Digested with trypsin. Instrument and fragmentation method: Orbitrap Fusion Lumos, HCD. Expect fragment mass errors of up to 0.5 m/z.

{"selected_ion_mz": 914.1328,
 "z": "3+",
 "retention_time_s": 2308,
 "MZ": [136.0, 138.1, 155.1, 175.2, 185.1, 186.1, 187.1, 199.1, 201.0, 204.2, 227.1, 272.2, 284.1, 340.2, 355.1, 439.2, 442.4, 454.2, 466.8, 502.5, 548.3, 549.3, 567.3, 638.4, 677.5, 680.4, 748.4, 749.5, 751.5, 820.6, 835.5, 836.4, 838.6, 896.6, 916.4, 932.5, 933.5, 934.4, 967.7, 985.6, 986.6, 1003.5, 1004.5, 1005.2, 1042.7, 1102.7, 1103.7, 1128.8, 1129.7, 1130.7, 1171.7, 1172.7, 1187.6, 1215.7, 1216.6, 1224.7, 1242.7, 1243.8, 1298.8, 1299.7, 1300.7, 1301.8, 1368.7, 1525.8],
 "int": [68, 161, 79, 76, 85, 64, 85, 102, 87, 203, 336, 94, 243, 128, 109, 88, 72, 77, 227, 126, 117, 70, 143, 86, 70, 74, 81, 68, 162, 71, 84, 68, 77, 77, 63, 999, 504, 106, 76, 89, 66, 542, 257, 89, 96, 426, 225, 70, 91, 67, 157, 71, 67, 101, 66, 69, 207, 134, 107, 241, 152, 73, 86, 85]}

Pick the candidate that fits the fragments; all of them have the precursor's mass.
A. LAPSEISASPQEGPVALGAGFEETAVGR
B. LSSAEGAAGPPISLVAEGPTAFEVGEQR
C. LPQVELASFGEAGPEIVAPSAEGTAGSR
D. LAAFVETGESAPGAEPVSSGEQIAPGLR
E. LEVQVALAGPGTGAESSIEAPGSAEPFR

LPQVELASFGEAGPEIVAPSAEGTAGSR, candidate C.

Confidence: 0.99
Peak labels:
175.2 y1
548.3 y6
677.5 y7
748.4 y8
835.5 y9
932.5 y10
466.8 y10++
1003.5 y11
502.5 y11++
1102.7 y12
1215.7 y13
567.3 b5
680.4 b6
751.5 b7
838.6 b8
985.6 b9
1042.7 b10
1171.7 b11
1242.7 b12
1299.7 b13
1525.8 b15
967.7 b9-H2O
1224.7 b12-H2O
933.5 y10 M+1
986.6 b9 M+1
1004.5 y11 M+1
1103.7 y12 M+1
1172.7 b11 M+1
1216.6 y13 M+1
1243.8 b12 M+1
1300.7 b13 M+1